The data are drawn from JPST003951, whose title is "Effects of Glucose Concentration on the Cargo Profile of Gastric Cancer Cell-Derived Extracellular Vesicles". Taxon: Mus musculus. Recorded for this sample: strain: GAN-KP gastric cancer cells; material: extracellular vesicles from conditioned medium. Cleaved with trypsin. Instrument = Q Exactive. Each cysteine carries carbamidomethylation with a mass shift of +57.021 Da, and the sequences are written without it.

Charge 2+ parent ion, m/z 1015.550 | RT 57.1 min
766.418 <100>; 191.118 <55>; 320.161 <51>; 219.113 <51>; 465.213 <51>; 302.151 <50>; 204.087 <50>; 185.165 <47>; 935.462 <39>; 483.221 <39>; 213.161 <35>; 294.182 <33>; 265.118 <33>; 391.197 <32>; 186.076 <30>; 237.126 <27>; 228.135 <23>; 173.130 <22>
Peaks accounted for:
294.182 y2
766.418 y7
219.113 b2
320.161 b3
483.221 b4
391.197 y3-NH3
302.151 b3-H2O
465.213 b4-H2O
191.118 a2
185.165 int VL-CO
213.161 int VL
228.135 int IN
237.126 int TY-CO
265.118 int TY
Plausible peptides:
1. AFTYINLDKVVLGTSNFK (90%)
Modifications: none; Theoretical neutral mass: 2029.0884 Da; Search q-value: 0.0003; Source protein: Transferrin receptor protein 1 (Tfrc, Q62351); Position in protein: 481-498; Neutral mass: 2029.085 Da